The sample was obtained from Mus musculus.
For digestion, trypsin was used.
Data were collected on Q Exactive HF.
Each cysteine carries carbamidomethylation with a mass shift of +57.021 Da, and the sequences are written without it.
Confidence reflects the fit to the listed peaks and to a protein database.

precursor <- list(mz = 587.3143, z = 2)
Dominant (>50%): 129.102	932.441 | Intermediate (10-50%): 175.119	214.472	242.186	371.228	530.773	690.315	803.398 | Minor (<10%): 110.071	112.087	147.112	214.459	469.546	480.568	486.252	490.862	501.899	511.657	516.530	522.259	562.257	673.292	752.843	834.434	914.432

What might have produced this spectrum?
#1 IKEIQNTGDR (0.99)

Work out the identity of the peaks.
R-NH3 immonium 112.087; y(1) 175.119; b(2) 242.186; b(3) 371.228; y(9)-NH3²⁺ 522.259; y(9)²⁺ 530.773; y(5) 562.257; y(6)-NH3 673.292; y(6) 690.315; y(7) 803.398; y(8)-H2O 914.432; y(8) 932.441

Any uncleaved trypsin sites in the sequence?
1: after K2.

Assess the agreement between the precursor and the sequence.
The m/z should be 587.3148 in theory, so the error is -0.8 ppm.

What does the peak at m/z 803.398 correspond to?
Peak at m/z 803.398, assigned y(7): the last 7 residues (IQNTGDR), charge 1+.